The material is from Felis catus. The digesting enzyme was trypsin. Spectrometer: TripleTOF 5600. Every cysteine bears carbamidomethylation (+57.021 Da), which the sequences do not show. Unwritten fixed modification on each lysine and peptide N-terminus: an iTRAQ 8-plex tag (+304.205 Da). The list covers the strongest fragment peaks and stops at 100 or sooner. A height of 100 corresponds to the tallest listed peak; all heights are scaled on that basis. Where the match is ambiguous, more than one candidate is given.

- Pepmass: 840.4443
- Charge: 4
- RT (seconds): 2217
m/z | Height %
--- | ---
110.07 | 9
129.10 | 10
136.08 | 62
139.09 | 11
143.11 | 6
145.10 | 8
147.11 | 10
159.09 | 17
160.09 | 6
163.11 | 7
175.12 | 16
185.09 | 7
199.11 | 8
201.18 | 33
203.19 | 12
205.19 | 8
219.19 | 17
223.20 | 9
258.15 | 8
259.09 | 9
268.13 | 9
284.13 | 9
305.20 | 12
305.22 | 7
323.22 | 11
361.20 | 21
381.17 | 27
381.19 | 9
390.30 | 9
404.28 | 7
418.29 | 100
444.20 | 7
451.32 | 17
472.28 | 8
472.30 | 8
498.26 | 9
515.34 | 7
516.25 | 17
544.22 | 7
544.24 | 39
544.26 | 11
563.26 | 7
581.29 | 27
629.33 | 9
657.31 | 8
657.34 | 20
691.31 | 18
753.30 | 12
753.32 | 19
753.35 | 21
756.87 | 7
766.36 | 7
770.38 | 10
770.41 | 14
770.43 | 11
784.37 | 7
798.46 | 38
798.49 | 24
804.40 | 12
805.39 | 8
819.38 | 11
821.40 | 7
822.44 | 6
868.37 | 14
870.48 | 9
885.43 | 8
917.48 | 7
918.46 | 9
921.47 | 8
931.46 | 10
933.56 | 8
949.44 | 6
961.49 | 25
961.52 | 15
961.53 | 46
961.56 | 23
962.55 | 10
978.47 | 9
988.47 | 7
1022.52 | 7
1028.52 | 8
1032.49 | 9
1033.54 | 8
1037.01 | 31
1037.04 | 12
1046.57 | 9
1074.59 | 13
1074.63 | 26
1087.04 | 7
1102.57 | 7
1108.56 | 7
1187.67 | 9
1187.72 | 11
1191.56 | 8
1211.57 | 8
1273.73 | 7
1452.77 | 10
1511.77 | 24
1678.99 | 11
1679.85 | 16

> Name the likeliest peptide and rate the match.
LPPGEYILVPSTFEPNKDGDFCVR - 99%

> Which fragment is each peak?
418.29 (b1), 136.08 (Y immonium), 961.53 (b6), 544.24 (PPGEY internal), 798.46 (b5), 1037.01 (y15(2+)), 581.29 (y4), 1074.63 (b7), 1511.77 (y10), 753.32 (y6), 175.12 (y1), 868.37 (y7), 390.30 (a1), 284.13 (PGE internal), 885.43 (y12-H2O(2+)), 988.47 (y14(2+)), 515.34 (b2)